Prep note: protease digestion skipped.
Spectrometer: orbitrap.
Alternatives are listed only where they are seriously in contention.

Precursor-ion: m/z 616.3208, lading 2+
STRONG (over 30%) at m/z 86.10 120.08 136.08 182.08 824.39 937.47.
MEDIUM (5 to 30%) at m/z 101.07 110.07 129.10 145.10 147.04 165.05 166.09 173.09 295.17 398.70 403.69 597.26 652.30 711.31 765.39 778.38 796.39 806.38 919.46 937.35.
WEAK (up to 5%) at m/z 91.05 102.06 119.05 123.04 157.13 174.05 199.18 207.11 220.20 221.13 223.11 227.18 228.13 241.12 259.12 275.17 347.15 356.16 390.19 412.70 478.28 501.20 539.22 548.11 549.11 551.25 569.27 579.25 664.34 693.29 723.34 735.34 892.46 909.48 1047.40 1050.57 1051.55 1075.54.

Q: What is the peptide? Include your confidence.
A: TATADHNLLLY (98%)

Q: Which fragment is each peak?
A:
86.10: Imm-L/I
110.07: Imm-H
136.08: Imm-Y
145.10: a2
173.09: b2
182.08: y1
199.18: internal LL-CO
227.18: internal LL
228.13: internal NL
295.17: y2
347.15: b7-H2O²⁺
356.16: b7²⁺
403.69: b8-H2O²⁺
412.70: b8²⁺
478.28: internal HNLL
569.27: a6
579.25: b6-H2O
597.26: b6
693.29: b7-H2O
711.31: b7
796.39: a8
806.38: b8-H2O
824.39: b8
909.48: a9
919.46: b9-H2O
937.47: b9

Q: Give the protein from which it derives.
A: Transducin beta-like protein 3 (TBL3, Q12788), residues 309 to 319.

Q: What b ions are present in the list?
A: b2, b6, b7, b8 and b9.

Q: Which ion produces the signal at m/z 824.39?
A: Peak m/z 824.39 -> b8: the first 8 residues (TATADHNL), charge 1+.